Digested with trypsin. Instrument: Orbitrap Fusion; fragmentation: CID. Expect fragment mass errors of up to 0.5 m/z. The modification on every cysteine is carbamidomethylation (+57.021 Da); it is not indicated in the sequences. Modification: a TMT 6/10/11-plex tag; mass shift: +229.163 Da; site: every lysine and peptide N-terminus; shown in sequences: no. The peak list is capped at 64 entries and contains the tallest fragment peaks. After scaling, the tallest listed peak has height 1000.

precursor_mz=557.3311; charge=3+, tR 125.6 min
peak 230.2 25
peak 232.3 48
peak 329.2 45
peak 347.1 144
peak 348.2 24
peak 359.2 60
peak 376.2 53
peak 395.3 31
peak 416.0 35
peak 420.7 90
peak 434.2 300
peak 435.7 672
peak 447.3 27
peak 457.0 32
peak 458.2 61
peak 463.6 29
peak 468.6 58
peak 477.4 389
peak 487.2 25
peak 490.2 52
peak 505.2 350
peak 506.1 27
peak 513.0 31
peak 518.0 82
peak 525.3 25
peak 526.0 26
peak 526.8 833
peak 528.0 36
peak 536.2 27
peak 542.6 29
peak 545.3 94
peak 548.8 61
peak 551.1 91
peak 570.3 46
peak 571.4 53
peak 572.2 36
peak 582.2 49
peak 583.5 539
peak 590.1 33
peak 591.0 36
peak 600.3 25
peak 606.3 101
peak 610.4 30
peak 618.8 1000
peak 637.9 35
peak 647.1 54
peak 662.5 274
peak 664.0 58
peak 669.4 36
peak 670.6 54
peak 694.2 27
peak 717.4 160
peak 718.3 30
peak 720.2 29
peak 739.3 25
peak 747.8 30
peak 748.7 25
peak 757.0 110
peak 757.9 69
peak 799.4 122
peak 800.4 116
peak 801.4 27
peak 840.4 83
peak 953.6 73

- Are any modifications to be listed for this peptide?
  No, nothing to report.

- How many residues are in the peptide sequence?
  14 residues.

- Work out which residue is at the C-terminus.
  Arginine, R.

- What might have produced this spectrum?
  NLIVNGLVLASDGR
Assignment confidence: 99%

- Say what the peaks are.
  b10++ (618.8), b8++ (526.8), b9++ (583.5), b7++ (477.4), y5 (505.2), y4 (434.2), b11++ (662.5), y7 (717.4), y3 (347.1), y11++ (551.1), b6++ (420.7), b6 (840.4), b8-H2O++ (518.0), b7 (953.6), y7++ (359.2), y13++ (664.0), y2 (232.3), b4 (669.4), y7 iso1 (718.3), y5 iso1 (506.1), y5-H2O (487.2)

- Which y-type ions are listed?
  y2, y3, y4, y5, y7, y11 and y13.

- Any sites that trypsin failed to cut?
  There are none.